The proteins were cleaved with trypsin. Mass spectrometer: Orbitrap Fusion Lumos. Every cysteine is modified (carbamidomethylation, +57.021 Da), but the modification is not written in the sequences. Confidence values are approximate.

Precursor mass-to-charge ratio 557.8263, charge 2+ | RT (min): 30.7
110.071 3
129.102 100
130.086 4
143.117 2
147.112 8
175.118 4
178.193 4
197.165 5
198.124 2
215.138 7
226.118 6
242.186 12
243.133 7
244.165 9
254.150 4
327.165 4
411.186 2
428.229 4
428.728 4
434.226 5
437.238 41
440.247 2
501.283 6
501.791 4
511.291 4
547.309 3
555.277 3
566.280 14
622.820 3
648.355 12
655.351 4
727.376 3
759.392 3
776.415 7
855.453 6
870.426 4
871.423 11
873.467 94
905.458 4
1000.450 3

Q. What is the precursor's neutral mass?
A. 1113.638 Da = 2 × (m/z − 1.00728).

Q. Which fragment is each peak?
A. 129.102 y1-H2O, 130.086 y1-NH3, 147.112 y1, 198.124 int(PQ-CO), 215.138 int(TL), 226.118 int(PQ), 242.186 b2, 327.165 int(PQT), 428.229 y8-H2O++, 428.728 y8-NH3++, 434.226 y4, 437.238 y8++, 440.247 int(PQTL), 501.283 y9++, 511.291 int(PQTLA), 547.309 y5, 648.355 y6, 759.392 y7-NH3, 776.415 y7, 855.453 y8-H2O, 873.467 y8

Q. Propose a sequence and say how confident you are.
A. IKPQTLASEK
Confidence: high
Not ruled out: -

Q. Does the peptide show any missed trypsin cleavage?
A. No, none.

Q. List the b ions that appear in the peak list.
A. b2.